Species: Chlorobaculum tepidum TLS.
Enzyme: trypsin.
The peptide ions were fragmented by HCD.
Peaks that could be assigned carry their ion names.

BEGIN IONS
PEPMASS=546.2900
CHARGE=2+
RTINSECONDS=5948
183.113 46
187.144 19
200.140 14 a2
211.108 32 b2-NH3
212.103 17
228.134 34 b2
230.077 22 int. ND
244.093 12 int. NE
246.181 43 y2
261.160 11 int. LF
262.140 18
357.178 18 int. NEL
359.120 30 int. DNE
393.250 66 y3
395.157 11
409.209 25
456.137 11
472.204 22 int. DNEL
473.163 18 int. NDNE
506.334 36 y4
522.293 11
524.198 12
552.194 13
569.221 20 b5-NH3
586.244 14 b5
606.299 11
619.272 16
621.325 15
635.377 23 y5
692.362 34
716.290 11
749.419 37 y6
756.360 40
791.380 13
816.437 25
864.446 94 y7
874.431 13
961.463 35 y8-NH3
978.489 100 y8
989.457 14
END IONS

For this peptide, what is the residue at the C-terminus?
Lysine, written K.

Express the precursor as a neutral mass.
With 1.00728 as the proton mass, (m/z − 1.00728) × 2 = 1090.565 Da.

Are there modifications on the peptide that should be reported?
No, nothing to report.

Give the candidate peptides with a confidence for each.
LNDNELFVK
Confidence in the match: 99%

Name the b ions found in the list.
b2 and b5.

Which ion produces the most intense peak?
At m/z 978.489 the ion is y8, which denotes the last 8 residues (NDNELFVK), charge 1+.

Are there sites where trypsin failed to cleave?
None were missed.

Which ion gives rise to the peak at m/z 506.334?
m/z 506.334 represents y4, namely the last 4 residues (LFVK), charge 1+.